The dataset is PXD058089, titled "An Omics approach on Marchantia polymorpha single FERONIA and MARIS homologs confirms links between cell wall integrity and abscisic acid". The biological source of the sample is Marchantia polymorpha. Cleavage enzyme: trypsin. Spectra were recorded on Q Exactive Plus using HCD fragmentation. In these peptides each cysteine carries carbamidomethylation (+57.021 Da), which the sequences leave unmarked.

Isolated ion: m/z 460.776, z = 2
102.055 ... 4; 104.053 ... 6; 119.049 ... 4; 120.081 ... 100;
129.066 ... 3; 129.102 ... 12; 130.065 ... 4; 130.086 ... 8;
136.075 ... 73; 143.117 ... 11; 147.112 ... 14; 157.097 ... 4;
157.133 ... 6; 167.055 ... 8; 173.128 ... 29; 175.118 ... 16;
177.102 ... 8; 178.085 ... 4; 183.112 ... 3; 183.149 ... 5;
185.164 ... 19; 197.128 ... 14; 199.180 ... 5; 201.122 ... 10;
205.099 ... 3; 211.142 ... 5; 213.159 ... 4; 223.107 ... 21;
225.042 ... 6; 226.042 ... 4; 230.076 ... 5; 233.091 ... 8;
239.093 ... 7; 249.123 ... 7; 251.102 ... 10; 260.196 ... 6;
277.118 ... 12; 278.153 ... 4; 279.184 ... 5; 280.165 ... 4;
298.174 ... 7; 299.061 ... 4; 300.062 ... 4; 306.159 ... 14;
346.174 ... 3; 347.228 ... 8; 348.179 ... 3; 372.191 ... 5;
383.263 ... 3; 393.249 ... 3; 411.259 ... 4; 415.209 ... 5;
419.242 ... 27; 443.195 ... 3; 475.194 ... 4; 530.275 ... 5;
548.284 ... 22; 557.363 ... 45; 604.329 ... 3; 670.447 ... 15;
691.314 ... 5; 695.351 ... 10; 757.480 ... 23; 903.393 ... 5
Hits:
1. YSLPLSLK 99%
PTMs: none
Elemental formula: C44H73N9O12
Theoretical neutral mass: 919.5379 Da
Precursor neutral mass: 919.537 Da
Residues the ladder does not order: P4-L5
Explained peaks:
129.10 y1-H2O
130.09 y1-NH3
136.08 imm. Y
147.11 y1
223.11 a2
233.09 b2-H2O
251.10 b2
260.20 y2
279.18 y5++
280.17 internal SLP-H2O
298.17 internal SLP
346.17 b3-H2O
347.23 y3
411.26 internal SLPL
557.36 y5
670.45 y6
757.48 y7